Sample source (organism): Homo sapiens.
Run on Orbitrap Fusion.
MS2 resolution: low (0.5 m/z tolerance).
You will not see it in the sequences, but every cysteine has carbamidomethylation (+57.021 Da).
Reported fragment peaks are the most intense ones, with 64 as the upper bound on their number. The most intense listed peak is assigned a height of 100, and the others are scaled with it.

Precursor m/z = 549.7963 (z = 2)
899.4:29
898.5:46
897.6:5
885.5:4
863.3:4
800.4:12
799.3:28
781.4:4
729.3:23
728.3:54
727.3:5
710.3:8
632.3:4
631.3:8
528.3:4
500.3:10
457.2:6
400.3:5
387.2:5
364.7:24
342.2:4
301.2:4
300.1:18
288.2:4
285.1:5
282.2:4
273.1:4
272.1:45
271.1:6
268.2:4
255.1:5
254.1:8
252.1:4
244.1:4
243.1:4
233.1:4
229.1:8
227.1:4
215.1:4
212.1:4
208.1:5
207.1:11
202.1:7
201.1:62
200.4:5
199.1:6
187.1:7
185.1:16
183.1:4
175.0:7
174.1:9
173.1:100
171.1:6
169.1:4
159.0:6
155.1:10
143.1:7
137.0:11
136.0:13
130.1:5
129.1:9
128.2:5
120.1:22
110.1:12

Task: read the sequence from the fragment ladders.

Precursor m/z = 549.7963, charge = 2+, neutral mass = 1097.578 Da.

Here is the y series, read from the C-terminus and starting from water plus a proton (19.018):
y? 185.1: +166.1 = an unassigned stretch
y? 387.2: +202.1 = possibly A + M, or D + S, or T + T (order not shown)
y? 500.3: +113.1 = L/I
y? 631.3: +131.0 = M
y? 728.3: +97.0 = P
y? 799.3: +71.0 = A
y? 898.5: +99.2 = V
From the last y ion up to MH+: 200.1 = possibly A + E, or L/I + S, or T + V (order not shown)

b series (read from the N-terminus; start 1.007, a proton):
b2 201.1: +200.1 = possibly A + E, or L/I + S, or T + V (order not shown)
b3 300.1: +99.0 = V

That gives (200.1 Da)VAPML(202.1 Da)(166.1 Da); these steps do not settle the rest. I and L are not distinguished.

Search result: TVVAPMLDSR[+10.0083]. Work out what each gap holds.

200.1 = TV (calculated 200.116)
202.1 = DS (calculated 202.059)
166.1 = R[+10.0083] (calculated 166.109)
Whole peptide: calculated 1097.578 Da, measured 1097.578.

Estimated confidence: confident
Matched peaks: [(173.1, "a2"), (183.1, "b2-H2O"), (185.1, "y1"), (201.1, "b2"), (254.1, "y2-H2O"), (272.1, "y2 or a3"), (282.2, "b3-H2O"), (300.1, "b3"), (364.7, "y6^2"), (387.2, "y3"), (500.3, "y4"), (631.3, "y5"), (632.3, "y5 isotope"), (710.3, "y6-H2O"), (728.3, "y6"), (729.3, "y6 isotope"), (781.4, "y7-H2O"), (799.3, "y7"), (800.4, "y7 isotope"), (898.5, "y8"), (899.4, "y8 isotope")]